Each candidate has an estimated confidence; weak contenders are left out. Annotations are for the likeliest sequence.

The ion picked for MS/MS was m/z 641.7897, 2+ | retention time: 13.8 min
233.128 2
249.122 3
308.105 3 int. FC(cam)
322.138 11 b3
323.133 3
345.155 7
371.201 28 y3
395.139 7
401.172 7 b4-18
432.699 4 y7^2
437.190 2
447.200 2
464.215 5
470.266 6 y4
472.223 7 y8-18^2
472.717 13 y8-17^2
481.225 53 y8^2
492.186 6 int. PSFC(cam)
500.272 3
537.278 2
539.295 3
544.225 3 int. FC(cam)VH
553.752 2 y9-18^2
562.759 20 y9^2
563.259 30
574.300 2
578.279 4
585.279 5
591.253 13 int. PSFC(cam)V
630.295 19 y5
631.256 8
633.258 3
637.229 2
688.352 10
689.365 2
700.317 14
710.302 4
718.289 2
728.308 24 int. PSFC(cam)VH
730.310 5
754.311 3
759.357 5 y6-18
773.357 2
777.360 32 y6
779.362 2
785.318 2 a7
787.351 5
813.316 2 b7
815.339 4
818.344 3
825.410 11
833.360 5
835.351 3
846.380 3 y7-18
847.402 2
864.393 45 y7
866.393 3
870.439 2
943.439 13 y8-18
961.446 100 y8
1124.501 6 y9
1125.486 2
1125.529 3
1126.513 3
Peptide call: SAYPSFC(cam)VHSK, 0.99
Elemental formula: C57H83N15O17S | Measured neutral mass: 1281.565 Da | Residues the ladder does not order: S1-A2, H9-K11

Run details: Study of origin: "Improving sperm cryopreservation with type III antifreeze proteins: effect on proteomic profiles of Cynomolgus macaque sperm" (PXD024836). The sample: organism: Macaca fascicularis; material: sperm. The protease here was trypsin. Instrument of acquisition: timsTOF Pro.